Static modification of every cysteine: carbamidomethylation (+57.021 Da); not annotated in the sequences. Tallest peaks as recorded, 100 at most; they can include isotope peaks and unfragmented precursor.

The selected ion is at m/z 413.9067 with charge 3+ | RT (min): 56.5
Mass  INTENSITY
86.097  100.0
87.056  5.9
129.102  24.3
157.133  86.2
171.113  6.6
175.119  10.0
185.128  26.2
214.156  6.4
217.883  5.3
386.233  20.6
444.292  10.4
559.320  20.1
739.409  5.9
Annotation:
86.097  L/I immonium
87.056  N immonium
157.133  a(2)
171.113  internal-GI
175.119  y(1)
185.128  b(2)
444.292  y(4)
559.320  y(5)
739.409  y(7)-H2O
Assignment: AIALNPTDGIVR
Confidence: probable
Not ruled out: none in contention
Calculated monoisotopic mass: 1238.6983 Da; Share of listed intensity explained: 83%; Cleavages seen: 4 of 11; Precursor neutral mass: 1238.698 Da; Residues whose order the peaks leave open: A1-I2, A3-T7, G9-V11

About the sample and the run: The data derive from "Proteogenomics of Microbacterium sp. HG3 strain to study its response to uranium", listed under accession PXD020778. Organism: Microbacterium sp. The sample: strain: HG3. Peptides were produced with trypsin as the protease. Instrument of acquisition: Q Exactive HF.